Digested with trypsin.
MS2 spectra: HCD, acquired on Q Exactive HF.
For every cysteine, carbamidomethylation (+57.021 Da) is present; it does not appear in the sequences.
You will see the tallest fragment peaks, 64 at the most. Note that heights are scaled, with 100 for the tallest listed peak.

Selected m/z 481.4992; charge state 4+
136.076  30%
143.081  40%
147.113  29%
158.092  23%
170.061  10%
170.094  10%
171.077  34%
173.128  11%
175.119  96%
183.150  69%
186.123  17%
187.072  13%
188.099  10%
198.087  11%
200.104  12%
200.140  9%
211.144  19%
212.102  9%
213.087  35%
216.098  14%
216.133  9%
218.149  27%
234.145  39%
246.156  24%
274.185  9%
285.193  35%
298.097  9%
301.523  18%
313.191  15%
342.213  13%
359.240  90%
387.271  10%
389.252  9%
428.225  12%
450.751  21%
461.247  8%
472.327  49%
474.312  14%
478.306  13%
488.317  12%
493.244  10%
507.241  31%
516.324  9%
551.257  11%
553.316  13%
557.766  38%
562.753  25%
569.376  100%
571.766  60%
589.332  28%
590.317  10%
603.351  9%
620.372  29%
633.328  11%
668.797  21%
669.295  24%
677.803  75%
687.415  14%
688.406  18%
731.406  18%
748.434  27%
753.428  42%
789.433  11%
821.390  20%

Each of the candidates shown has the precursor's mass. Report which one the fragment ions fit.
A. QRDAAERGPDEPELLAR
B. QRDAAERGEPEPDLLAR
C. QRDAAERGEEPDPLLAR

C
Matched ions (b and y): 5 for A, 6 for B and 10 for C.

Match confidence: very high
Labelled peaks:
m/z 569.376: y(5)
m/z 175.119: y(1)
m/z 359.240: y(3)
m/z 677.803: b(12)++
m/z 183.150: internal-PL-CO
m/z 571.766: b(10)++
m/z 472.327: y(4)
m/z 143.081: internal-AA
m/z 285.193: y(5)++
m/z 213.087: internal-PD
m/z 507.241: b(9)++
m/z 562.753: b(10)-H2O++
m/z 246.156: y(2)
m/z 669.295: b(12)-NH3++
m/z 158.092: y(1)-NH3
m/z 668.797: b(12)-H2O++
m/z 211.144: internal-PL
m/z 342.213: y(3)-NH3
m/z 187.072: internal-DA
m/z 428.225: internal-AAER
m/z 461.247: y(12)+++